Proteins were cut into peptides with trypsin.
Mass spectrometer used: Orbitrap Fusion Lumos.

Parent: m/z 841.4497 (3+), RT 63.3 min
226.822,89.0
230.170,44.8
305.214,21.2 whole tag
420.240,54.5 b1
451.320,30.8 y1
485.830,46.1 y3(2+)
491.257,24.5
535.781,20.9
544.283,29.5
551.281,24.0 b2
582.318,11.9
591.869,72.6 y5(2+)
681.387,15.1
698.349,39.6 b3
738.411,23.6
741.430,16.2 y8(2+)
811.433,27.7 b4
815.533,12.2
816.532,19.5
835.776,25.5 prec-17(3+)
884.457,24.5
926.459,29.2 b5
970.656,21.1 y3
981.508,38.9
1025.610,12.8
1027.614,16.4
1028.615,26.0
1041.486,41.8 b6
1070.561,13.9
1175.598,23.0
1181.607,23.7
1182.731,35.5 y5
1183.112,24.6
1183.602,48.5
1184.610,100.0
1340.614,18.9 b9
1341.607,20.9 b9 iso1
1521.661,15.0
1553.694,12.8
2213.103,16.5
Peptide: [TMTpro]-DMFLDDQGNPDSK[TMTpro]K[TMTpro], almost certain, 99%
Mass error: -1.2 ppm | Explained intensity: 43% | Bond coverage: 9 of 13 | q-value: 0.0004 | Precursor neutral mass: 2521.327 Da | Stretches of unproven order: Q7-N9, P10-D11, S12-K13